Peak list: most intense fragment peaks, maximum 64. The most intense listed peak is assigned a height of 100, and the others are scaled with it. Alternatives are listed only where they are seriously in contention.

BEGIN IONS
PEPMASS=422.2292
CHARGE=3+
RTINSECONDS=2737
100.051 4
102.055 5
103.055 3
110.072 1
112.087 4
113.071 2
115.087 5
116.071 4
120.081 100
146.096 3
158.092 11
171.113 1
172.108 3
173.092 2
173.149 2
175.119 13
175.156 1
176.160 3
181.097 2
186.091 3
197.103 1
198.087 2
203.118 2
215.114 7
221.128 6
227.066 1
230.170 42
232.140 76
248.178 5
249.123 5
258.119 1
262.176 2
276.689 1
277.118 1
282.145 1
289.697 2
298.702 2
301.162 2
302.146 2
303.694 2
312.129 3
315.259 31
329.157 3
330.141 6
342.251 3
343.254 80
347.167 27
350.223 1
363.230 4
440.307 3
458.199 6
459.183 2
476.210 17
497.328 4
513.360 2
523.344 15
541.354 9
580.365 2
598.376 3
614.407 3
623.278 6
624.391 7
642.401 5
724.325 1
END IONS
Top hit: [+229.1629]-IPTTFEN[+0.9840]GR
Probability: 0.99
Formula: C53[13C]4H90N13[15N]O18
Precursor error: -0.3 ppm
Explained intensity: 85%
Bonds covered: 8 of 8
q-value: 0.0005
Protein's organism: Homo sapiens
Precursor neutral mass: 1263.666 Da
Residues whose order the peaks leave open: none
Labelled peaks: y1+ at 175.119, y2+ at 232.140, y3+ at 347.167, y4+ at 476.210, y5+ at 623.278, y6+ at 724.325, b1+ at 343.254, b2+ at 440.307, b3+ at 541.354, b4+ at 642.401, y1-NH3+ at 158.092, y2-NH3+ at 215.114, y3-H2O+ at 329.157, y3-NH3+ at 330.141, y4-H2O+ at 458.199, y4-NH3+ at 459.183, b3-H2O+ at 523.344, b4-H2O+ at 624.391, a1+ at 315.259, a3+ at 513.360, a4+ at 614.407, TF-CO internal at 221.128, TF internal at 249.123, FE internal at 277.118, immonium E at 102.055, immonium R-NH3 at 112.087, immonium F at 120.081, whole tag at 230.170

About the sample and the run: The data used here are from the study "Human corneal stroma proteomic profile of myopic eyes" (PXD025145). Species of origin: Homo sapiens. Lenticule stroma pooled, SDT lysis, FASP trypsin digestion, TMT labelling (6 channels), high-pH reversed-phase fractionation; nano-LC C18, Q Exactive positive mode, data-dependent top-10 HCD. Sample details: run type: fraction series; material: corneal stroma tissue (surgical lenticule); clinical group: myopia; tmt channels: low myopia (3 pools) and high myopia (3 pools); fraction: fraction 5. Enzymatic digestion was performed using trypsin. Run on Q Exactive, fragmented with HCD.